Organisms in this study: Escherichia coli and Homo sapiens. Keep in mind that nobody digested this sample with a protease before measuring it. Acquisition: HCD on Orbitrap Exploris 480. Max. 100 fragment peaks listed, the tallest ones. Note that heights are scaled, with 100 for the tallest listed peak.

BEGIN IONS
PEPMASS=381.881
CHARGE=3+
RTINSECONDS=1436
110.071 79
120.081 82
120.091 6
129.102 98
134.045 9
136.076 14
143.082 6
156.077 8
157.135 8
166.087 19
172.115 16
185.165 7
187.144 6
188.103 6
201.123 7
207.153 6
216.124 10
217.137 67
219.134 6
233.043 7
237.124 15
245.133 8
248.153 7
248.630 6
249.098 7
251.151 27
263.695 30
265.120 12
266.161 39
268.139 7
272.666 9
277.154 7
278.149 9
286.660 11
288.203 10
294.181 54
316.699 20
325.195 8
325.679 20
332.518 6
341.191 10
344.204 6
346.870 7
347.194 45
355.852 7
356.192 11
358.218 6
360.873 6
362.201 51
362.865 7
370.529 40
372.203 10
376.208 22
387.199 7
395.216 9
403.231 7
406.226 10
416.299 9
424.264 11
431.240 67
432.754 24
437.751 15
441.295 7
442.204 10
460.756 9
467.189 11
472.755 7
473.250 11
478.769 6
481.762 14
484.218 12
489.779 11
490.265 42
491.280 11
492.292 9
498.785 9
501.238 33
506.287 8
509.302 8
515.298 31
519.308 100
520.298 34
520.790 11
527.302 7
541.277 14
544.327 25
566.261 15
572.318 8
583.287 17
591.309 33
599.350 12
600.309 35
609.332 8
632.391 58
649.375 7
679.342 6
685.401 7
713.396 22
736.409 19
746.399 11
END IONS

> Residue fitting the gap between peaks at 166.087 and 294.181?
Difference 128.094, in line with lysine (K) (residue mass 128.095).

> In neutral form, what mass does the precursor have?
1142.621 Da, found by subtracting 1.00728 from the m/z and multiplying the difference by 3.

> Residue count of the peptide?
Its length is 9 residues.

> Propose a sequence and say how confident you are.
{"NTREVLHKF": 0.99}

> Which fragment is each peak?
120.081: imm F | 110.071: imm H | 431.240: y3 | 294.181: y2 | 600.309: b5 | 501.238: b4 | 515.298: y8^2 | 544.327: y4 | 376.208: precursor-NH3^3 | 713.396: b6 | 166.087: y1 | 583.287: b5-NH3 | 484.218: b4-NH3 | 489.779: b8^2 | 473.250: a4 | 372.203: b3 | 216.124: y3^2 | 272.666: y4^2 | 572.318: precursor^2 | 506.287: y8-H2O^2 | 277.154: y2-NH3 | 387.199: int(TRE) | 527.302: y4-NH3 | 685.401: a6 | 344.204: a3 | 188.103: a2